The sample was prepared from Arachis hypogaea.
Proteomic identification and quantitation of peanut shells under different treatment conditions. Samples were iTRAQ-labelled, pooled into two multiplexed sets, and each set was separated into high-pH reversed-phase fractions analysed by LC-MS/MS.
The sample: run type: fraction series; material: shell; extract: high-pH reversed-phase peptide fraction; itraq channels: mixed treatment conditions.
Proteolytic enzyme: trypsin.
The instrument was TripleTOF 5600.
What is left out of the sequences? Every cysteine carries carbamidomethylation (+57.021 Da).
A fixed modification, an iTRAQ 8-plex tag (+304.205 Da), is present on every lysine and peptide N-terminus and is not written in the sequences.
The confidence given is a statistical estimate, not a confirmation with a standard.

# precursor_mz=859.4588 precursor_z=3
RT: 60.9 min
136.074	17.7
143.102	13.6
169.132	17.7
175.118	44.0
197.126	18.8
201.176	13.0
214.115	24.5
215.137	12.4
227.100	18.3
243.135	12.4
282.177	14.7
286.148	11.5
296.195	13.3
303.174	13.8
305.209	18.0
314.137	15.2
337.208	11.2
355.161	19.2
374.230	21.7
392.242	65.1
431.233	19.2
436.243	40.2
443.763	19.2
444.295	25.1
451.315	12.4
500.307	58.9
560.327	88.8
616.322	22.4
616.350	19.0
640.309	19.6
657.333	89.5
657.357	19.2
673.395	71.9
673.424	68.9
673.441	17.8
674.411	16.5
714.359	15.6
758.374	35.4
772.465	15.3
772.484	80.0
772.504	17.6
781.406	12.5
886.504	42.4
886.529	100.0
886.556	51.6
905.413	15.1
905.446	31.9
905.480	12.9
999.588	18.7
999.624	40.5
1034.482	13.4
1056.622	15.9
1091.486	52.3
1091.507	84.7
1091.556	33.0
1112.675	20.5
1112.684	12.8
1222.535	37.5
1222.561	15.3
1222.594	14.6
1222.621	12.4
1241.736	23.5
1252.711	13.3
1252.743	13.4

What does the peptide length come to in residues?
The peptide is 20 residues long.

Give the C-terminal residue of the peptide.
R, that is, arginine.

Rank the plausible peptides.
SPAIVNLLEIMGEFTPEQQR
Confidence: high, 99%

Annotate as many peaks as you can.
y1 at 175.118, int. LE-CO at 215.137, int. PE at 227.100, int. LE at 243.135, y2-NH3 at 286.148, y2 at 303.174, tag ion at 305.209, int. PEQ at 355.161, b1 at 392.242, y3 at 431.233, b3 at 560.327, y5-NH3 at 640.309, y5 at 657.333, b4 at 673.424, y6 at 758.374, b5 at 772.484, b6 at 886.529, y7 at 905.446, b7 at 999.624, y8 at 1034.482, y9 at 1091.507, b8 at 1112.684, y10 at 1222.561, b9 at 1241.736

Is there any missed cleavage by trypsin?
No site was missed.

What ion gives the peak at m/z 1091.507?
Assignment for m/z 1091.507: y9, i.e. the last 9 residues (GEFTPEQQR), charge 1+.